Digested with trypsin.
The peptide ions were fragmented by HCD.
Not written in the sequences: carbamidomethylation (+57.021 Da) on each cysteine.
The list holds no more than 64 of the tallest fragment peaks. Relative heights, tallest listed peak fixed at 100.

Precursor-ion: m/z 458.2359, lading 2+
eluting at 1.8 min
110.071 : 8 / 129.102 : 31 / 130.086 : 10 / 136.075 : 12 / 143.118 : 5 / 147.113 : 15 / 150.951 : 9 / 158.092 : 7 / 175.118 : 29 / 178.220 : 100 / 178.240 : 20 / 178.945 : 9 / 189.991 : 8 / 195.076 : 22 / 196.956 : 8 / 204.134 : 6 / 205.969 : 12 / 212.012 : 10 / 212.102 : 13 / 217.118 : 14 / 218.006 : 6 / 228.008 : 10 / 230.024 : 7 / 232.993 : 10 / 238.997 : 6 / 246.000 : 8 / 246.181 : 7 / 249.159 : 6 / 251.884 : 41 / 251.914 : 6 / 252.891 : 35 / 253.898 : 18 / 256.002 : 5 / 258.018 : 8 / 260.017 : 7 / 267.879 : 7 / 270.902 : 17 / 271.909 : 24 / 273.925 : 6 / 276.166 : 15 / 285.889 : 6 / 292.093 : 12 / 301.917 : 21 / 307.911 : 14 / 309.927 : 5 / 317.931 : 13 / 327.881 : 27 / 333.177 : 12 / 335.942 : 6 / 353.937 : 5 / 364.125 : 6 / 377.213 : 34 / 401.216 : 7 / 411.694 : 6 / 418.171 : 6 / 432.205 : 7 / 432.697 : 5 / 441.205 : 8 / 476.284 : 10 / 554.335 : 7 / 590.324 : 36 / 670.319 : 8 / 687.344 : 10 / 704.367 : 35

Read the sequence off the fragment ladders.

The precursor ion at m/z 458.2359 carries charge 2+, so its neutral mass is 914.457 Da.

For the y series, read from the C-terminus and start from water plus a proton (19.018):
y1 175.118: +156.100 = R
y2 276.166: +101.048 = T
y3 377.213: +101.047 = T
y4 476.284: +99.071 = V
y5 590.324: +114.040 = N
y6 704.367: +114.043 = N
Final y -> MH+: 211.10 = a gap that could be N + P

So far the sequence reads {211.10}NNVTTR, with masses in place of the unread parts.

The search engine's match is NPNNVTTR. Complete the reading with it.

211.10: NP, 211.096 by calculation
Peptide mass: 914.457 Da (calculated).

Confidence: near certain
Explained peaks:
- y1-NH3, 158.09
- y1, 175.12
- b2-NH3, 195.08
- b2, 212.10
- y2, 276.17
- y3, 377.21
- y7++, 401.22
- y4, 476.28
- y5, 590.32
- y6-NH3, 687.34
- y6, 704.37